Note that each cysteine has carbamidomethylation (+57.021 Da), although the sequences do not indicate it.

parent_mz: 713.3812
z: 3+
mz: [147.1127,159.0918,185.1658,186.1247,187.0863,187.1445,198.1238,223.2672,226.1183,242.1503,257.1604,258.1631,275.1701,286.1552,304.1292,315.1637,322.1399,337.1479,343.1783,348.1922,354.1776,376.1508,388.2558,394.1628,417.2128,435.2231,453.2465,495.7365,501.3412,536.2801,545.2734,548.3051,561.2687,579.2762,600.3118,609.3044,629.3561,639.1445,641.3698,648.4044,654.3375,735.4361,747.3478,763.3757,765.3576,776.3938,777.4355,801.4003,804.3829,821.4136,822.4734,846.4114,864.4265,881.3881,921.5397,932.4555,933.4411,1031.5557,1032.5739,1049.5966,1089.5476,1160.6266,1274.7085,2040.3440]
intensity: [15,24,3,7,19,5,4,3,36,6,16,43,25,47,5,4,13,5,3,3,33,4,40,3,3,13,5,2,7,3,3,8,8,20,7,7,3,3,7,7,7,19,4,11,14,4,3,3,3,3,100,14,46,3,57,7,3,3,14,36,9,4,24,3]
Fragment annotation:
- 147.1127: y1
- 159.0918: imm(W)
- 186.1247: GK internal
- 198.1238: PQ-CO internal
- 226.1183: PQ internal
- 242.1503: LQ internal
- 257.1604: y2-H2O
- 258.1631: a2
- 275.1701: y2
- 286.1552: b2
- 304.1292: SSF-H2O internal
- 315.1637: GKE internal
- 322.1399: SSF internal
- 343.1783: b3
- 348.1922: SFI internal
- 354.1776: PQQ internal
- 376.1508: EYT-H2O internal
- 388.2558: y3
- 394.1628: EYT internal
- 435.2231: SSFI internal
- 453.2465: PQQV internal
- 501.3412: y4
- 545.2734: b9(2+)
- 600.3118: b5
- 609.3044: b10(2+)
- 629.3561: y11-NH3(2+)
- 648.4044: y5
- 735.4361: y6
- 763.3757: b6
- 822.4734: y7
- 846.4114: b7-H2O
- 864.4265: b7
- 921.5397: y8
- 1032.5739: y9-NH3
- 1049.5966: y9
- 1089.5476: b9
- 1160.6266: y10-NH3
- 1274.7085: y11
Suggested sequence: VWGKEYTPQQVSSFILQK [confident, 99%]
Formula: C100H152N24O28
Monoisotopic mass: 2137.1208 Da
Mass error: +0.5 ppm
Intensity explained: 83%
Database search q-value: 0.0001
Species: Nitrososphaera viennensis
Precursor neutral mass: 2137.122 Da

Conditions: Sample species: Nitrososphaera viennensis EN76. Sample details: strain: EN76; material: cells; treatment: copper limitation (TETA chelator); time: 13 days; extract: TRIzol protein extract. Peptides were produced with trypsin as the protease. Analysis was carried out on Q Exactive Plus. Note that fragments of known charge are reported as if singly charged.